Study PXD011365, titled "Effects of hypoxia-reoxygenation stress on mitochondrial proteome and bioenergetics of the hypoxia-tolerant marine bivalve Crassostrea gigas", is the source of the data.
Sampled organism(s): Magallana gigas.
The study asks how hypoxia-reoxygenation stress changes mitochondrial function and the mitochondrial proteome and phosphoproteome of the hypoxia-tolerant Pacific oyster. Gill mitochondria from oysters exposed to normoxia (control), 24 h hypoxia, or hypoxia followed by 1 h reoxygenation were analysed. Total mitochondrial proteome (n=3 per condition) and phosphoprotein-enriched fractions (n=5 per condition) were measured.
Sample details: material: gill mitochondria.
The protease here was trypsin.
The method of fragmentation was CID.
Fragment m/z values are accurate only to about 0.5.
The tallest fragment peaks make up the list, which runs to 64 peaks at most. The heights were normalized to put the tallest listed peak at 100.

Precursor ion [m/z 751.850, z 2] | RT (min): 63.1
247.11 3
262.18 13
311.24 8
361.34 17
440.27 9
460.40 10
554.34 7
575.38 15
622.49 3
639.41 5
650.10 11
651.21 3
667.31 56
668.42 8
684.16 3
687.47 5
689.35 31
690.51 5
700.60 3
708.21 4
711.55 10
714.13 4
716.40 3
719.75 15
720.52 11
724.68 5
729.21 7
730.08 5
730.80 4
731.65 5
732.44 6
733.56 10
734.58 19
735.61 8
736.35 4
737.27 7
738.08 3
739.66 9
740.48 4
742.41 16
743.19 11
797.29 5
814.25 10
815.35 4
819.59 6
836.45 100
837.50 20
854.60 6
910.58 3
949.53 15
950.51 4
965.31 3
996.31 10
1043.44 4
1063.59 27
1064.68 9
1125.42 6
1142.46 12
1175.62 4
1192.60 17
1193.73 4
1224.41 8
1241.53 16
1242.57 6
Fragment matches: 262.18 y2+, 361.34 y3+, 460.40 y4+, 575.38 y5+, 689.35 y6+, 836.45 y7+, 949.53 y8+, 1063.59 y9+, 1192.60 y10+, 311.24 b2+, 440.27 b3+, 554.34 b4+, 667.31 b5+, 814.25 b6+, 1043.44 b8+, 1142.46 b9+, 1241.53 b10+, 1175.62 y10-NH3+, 797.29 b6-NH3+, 1125.42 b9-NH3+, 639.41 a5+, 668.42 b5+ iso1, 690.51 y6+ iso1, 815.35 b6+ iso1, 837.50 y7+ iso1, 950.51 y8+ iso1, 1064.68 y9+ iso1, 1193.73 y10+ iso1, 1242.57 b10+ iso1
Sequence: M(ox)YENIFNDVVSR
Confidence in the match: very strong, 99%
Mods: oxidation on M1 | Calculated mass: 1501.6871 Da | Intensity explained: 65% | Backbone bonds with an ion: 9 of 11 | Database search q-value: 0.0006 | Order not fixed by the main ion series: M1-Y2, S11-R12